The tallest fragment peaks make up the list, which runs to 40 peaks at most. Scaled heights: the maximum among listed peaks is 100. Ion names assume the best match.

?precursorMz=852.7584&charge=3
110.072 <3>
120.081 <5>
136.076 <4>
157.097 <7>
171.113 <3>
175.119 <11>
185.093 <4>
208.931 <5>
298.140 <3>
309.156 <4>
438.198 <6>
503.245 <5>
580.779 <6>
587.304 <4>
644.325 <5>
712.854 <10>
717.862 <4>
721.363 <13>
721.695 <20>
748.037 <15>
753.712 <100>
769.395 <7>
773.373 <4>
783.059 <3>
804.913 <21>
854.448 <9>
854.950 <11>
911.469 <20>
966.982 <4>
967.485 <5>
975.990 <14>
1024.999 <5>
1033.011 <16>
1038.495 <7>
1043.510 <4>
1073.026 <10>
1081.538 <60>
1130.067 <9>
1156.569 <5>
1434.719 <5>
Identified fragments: [(175.12, "y1"), (773.37, "y5"), (587.30, "y8++"), (644.33, "y9++"), (712.85, "y10++"), (769.40, "y11++"), (804.91, "y12++"), (854.45, "y13++"), (911.47, "y14++"), (975.99, "y15++"), (1033.01, "y16++"), (1081.54, "y17++"), (1130.07, "y18++"), (753.71, "y18+++"), (298.14, "b3"), (1156.57, "y8-NH3"), (966.98, "y15-H2O++"), (967.49, "y15-NH3++"), (1073.03, "y17-NH3++"), (157.10, "int. SP-CO"), (171.11, "int. VA"), (185.09, "int. SP"), (309.16, "int. PPN"), (438.20, "int. PPNE"), (110.07, "H immonium"), (120.08, "F immonium"), (854.95, "y13++ isotope")]
ID: [Gln->pyro-Glu]-QVSPPNENVAIHNPFRPWWER, near certain, 99%
Theoretical neutral mass: 2555.2458 Da
Measured neutral mass: 2555.253 Da

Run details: The origin of the sample is Homo sapiens. The study compares the metaproteome (human and bacterial proteins) of chewing-stimulated saliva from patients with periodontitis, patients with dental caries and orally healthy individuals, with 10 subjects per group. Each saliva sample was analysed once by shotgun proteomics. Sample conditions: material: stimulated saliva; extract: LysC and trypsin digest; method: nano-LC C18 reversed phase, Q Exactive HF, top12 DDA HCD. Fragmentation type: HCD.